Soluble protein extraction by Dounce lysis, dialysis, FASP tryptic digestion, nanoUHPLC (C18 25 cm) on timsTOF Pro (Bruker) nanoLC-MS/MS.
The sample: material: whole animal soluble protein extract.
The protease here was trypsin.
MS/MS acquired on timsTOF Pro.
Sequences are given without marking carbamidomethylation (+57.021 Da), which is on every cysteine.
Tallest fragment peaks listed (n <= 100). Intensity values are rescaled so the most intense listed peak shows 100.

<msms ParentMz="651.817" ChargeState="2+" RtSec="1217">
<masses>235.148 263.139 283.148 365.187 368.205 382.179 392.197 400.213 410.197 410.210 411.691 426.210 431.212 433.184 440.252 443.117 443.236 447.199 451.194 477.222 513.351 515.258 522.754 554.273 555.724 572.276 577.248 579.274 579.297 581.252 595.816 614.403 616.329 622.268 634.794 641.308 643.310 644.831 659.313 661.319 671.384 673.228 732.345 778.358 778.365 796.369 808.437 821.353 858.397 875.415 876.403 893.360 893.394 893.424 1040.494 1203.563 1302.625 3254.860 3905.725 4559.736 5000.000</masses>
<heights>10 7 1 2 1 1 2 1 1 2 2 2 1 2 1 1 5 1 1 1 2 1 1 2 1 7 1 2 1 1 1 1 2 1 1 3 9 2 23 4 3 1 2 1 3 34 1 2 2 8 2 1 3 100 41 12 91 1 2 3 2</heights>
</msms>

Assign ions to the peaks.
443.236 (y4), 572.276 (y5 +E), 659.313 (y6 +S), 796.369 (y7 +H), 893.424 (y8 +P), 1040.494 (y9 +F), 1203.563 (y10 +Y), 263.139 (b2 +VY), 410.210 (b3 +F), 368.205 (y3-18), 426.210 (y4-17), 554.273 (y5-18), 641.308 (y6-18), 778.358 (y7-18), 875.415 (y8-18), 876.403 (y8-17), 392.197 (b3-18), 235.148 (a2), 643.310 (p-17^2), 1302.625 (p), 451.194 (internal PHSE)

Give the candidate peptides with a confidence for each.
1. VYFPHSEGPNR - secure

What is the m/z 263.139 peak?
m/z 263.139: b2, the first 2 residues (VY), charge 1+.

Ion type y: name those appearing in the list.
y4, y5, y6, y7, y8, y9 and y10.

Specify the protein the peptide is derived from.
NADP-dependent oxidoreductase domain-containing protein (OKA104_LOCUS33577, A0A814P1V1, Adineta steineri), residues 106 to 116.